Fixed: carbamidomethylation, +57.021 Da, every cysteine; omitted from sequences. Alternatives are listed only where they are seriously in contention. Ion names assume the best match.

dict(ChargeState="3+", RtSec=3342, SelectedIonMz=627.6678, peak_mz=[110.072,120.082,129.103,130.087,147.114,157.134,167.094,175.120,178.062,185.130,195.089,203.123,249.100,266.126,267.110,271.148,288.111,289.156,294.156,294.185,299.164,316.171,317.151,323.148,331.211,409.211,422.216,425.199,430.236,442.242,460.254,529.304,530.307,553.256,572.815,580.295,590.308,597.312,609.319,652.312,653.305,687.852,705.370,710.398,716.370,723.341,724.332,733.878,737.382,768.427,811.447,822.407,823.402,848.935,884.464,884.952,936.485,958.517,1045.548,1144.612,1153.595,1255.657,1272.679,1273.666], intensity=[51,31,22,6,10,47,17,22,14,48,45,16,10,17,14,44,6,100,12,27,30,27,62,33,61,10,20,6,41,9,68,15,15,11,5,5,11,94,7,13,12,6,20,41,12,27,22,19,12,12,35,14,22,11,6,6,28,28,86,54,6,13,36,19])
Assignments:
| m/z | ion |
|---|---|
| 175.12 | y1 |
| 331.21 | y3 |
| 460.25 | y4 |
| 597.31 | y5 |
| 299.16 | y5++ |
| 710.40 | y6 |
| 811.45 | y7 |
| 958.52 | y8 |
| 1045.55 | y9 |
| 1144.61 | y10 |
| 572.82 | y10++ |
| 1272.68 | y11 |
| 705.37 | y12++ |
| 733.88 | y13++ |
| 848.94 | y15++ |
| 884.46 | y16++ |
| 185.13 | b2 |
| 316.17 | b3 |
| 609.32 | b6 |
| 737.38 | b7 |
| 442.24 | y4-H2O |
| 1255.66 | y11-NH3 |
| 1153.60 | b11-H2O |
| 157.13 | a2 |
| 167.09 | internal-GH-CO |
| 195.09 | internal-GH |
| 249.10 | internal-HE-H2O |
| 266.13 | internal-HQ |
| 267.11 | internal-HE |
| 294.16 | internal-VGH |
| 323.15 | internal-GHQ |
| 422.22 | internal-VGHQ |
| 425.20 | internal-MVGH |
| 110.07 | imm H |
| 120.08 | imm F |
Assignment: LAMVGHQVSFTLHEGVR 99%
Modifications: none | Calculated monoisotopic mass: 1879.9727 Da | Intensity explained: 63% | Cleavages seen: 15 of 16 | Source protein: Gem-associated protein 7 (GEMIN7, Q9H840) | Species: Homo sapiens | Neutral mass: 1879.982 Da | Residues the ladder does not order: G15-V16

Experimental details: Sample origin: Homo sapiens. How were the ions fragmented? By HCD.